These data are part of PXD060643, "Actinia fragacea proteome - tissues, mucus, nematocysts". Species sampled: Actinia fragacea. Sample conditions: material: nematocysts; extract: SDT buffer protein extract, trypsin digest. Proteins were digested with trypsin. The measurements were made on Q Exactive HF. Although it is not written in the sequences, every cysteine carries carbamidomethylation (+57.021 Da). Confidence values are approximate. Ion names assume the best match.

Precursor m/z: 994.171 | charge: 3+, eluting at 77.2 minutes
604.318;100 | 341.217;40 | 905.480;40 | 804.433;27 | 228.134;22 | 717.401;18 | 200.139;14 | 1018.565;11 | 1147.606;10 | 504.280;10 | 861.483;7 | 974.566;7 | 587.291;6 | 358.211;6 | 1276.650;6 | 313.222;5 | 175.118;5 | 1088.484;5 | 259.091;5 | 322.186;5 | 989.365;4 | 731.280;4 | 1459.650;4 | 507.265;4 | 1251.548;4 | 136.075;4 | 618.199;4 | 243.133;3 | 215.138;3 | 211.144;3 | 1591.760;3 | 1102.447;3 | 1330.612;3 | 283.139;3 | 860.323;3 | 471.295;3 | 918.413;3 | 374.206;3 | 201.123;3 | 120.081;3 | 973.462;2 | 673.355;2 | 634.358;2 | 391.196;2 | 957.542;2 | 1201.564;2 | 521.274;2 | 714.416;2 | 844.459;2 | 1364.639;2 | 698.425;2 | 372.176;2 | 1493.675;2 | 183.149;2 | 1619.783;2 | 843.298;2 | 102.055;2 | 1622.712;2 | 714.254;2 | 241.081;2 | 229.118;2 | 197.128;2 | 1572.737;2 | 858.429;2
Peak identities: {"175.118": "y(1)", "322.186": "y(2)", "507.265": "y(4)", "604.318": "y(5)", "717.401": "y(6)", "804.433": "y(7)", "905.480": "y(8)", "1018.565": "y(9)", "1147.606": "y(10)", "1276.650": "y(11)", "1619.783": "y(14)", "228.134": "b(2)", "341.217": "b(3)", "504.280": "b(4)", "714.416": "b(6)", "861.483": "b(7)", "974.566": "b(8)", "1591.760": "b(14)", "587.291": "y(5)-NH3", "844.459": "b(7)-NH3", "957.542": "b(8)-NH3", "200.139": "a(2)", "313.222": "a(3)", "183.149": "int PL-CO", "197.128": "int IT-H2O", "201.123": "int IS", "211.144": "int PL", "215.138": "int IT", "229.118": "int DL", "241.081": "int EE-H2O", "243.133": "int LE", "259.091": "int EE", "283.139": "int PGQ", "358.211": "int PLF", "372.176": "int LEE", "374.206": "int IYP", "471.295": "int PLFI", "521.274": "int YPLF", "673.355": "int PLFISD", "102.055": "immonium E", "120.081": "immonium F", "136.075": "immonium Y"}
Rank 1: NLIYPLFISDNADDLEEITSLPGQFR
Match confidence: 0.99
Elemental formula: C135H206N32O44
Calculated monoisotopic mass: 2979.4866 Da
Share of listed intensity explained: 87%
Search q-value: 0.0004
Neutral mass: 2979.491 Da
Order taken from the database: N1-L2, P5-L6, S9-A12, G23-Q24